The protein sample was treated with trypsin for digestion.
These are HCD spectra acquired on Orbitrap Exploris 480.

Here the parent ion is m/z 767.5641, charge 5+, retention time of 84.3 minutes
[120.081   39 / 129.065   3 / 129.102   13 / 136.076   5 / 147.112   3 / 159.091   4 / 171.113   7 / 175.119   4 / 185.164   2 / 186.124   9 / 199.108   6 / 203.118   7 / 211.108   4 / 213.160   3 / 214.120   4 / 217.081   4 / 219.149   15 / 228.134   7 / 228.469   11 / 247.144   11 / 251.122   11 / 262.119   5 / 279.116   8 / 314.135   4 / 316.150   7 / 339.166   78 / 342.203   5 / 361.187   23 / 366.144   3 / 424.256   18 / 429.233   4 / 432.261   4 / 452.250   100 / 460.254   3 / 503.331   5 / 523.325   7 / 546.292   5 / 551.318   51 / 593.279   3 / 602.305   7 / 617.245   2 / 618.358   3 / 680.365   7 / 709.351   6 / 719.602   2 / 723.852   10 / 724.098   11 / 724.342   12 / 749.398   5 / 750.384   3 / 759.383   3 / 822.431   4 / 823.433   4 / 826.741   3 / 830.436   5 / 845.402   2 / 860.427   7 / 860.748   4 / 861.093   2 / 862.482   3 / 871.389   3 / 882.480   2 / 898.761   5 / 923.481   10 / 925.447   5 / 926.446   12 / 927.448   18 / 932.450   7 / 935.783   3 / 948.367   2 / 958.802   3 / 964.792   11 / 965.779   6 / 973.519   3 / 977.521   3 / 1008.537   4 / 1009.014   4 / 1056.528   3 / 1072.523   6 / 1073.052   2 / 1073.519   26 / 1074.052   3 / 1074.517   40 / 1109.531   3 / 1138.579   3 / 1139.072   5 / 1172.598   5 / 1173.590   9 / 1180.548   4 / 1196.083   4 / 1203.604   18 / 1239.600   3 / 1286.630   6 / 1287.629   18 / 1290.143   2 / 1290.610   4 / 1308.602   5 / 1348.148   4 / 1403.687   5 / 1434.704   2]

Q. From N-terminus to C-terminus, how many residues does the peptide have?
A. It contains 33 residues.

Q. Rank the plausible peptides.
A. FMVQSMFAPTDTSDMEAVWKEAKPEDLMDSKLR
Estimated confidence: almost certain, 99%
Also possible: n/a

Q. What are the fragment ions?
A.
- 120.081: Imm-F
- 1203.604: y10
- 964.792: y25 3+
- 251.122: a2
- 923.481: y15 2+
- 279.116: b2
- 602.305: y10 2+
- 860.427: y22 3+
- 932.450: y24 3+
- 503.331: y4
- 830.436: y14 2+
- 898.761: y23 3+
- 749.398: y6
- 1139.072: y19 2+ isotope
- 159.091: Imm-W
- 175.119: y1
- 314.135: internal PTD
- 1196.083: y20 2+
- 1008.537: y17 2+
- 862.482: y7
- 1239.600: y21 2+
- 977.521: y8
- 593.279: b5
- 618.358: y5
- 826.741: y21 3+
- 1138.579: y19 2+
- 759.383: y19 3+
- 871.389: b7
- 1290.143: y22 2+
- 1073.052: y18 2+
- 617.245: internal PTDTSD
Further peaks fit a co-eluting peptide: VFNVFCLYGNVEK/2 at m/z 766.38, with y1 147.112, b2 247.144, b3 361.187, b4 460.254, y5 546.292, y6 709.351, y7 822.431, y8 925.447